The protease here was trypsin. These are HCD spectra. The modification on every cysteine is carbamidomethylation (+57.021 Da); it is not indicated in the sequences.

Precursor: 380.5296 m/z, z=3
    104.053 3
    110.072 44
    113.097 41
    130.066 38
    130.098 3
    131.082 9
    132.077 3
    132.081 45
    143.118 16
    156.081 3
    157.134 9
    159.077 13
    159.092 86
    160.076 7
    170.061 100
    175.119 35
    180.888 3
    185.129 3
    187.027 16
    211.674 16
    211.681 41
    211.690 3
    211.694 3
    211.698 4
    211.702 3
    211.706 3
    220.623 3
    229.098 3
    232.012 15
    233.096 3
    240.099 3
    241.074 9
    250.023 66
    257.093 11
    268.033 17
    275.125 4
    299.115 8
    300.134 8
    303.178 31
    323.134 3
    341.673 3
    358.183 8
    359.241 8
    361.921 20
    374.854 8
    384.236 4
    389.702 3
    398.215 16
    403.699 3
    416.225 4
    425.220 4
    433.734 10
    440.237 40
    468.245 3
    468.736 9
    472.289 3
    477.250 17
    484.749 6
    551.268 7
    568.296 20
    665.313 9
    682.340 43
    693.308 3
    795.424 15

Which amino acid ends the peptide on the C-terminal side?
Arginine, R.

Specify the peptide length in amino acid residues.
The peptide is 9 residues long.

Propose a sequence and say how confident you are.
WSALNQHQR
Confidence: almost certain, 99%
Next best: n/a

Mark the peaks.
immonium W: 159.092
immonium H: 110.072
y5: 682.340
y3: 440.237
y1: 175.119
y2: 303.178
y4: 568.296
y8++: 477.250
y6++: 398.215
y6: 795.424
int SA: 159.077
y7++: 433.734
int AL-CO: 157.134
int SA-CO: 131.082
y8-NH3++: 468.736
y5-NH3: 665.313
prec-NH3+++: 374.854
y4-NH3: 551.268
y7-NH3++: 425.220
y5++: 341.673
int AL: 185.129
y8-H2O++: 468.245
y6-NH3++: 389.702
y3++: 220.623

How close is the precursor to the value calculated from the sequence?
Calculation gives m/z 380.5283, hence an error of +3.3 ppm.